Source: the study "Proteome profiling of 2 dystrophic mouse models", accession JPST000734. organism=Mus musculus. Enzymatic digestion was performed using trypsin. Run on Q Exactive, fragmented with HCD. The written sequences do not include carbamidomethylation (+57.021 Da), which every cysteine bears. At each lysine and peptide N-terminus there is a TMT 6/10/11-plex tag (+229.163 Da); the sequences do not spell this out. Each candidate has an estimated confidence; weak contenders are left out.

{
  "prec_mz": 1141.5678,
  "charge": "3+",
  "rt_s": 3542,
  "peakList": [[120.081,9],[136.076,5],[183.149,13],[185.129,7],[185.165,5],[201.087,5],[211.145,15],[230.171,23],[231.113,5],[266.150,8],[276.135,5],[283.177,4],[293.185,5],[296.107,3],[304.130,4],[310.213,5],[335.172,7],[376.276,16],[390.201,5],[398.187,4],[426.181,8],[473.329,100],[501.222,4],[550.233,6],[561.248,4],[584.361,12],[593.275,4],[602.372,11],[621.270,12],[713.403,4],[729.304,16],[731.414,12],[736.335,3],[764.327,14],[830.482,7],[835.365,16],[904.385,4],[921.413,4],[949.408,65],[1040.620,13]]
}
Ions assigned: y1 376.276 | y2 473.329 | y3 602.372 | y4 731.414 | y5 830.482 | y7 1040.620 | b1 390.201 | b2 550.233 | b3 621.270 | b4 764.327 | b5 835.365 | b6 949.408 | y3-H2O 584.361 | y4-H2O 713.403 | a3 593.275 | a4 736.335 | a6 921.413 | internal-PL-CO 183.149 | internal-LA 185.129 | internal-AE 201.087 | internal-PL 211.145 | internal-PPA 266.150 | internal-FQ 276.135 | internal-PLV 310.213 | internal-PPAC 426.181 | imm(F) 120.081 | imm(Y) 136.076 | intact tag 230.171
Peptide candidates:
1) CCAE(me)ANPPACYGTVLAEFQPLVEEPK (confidence 40%)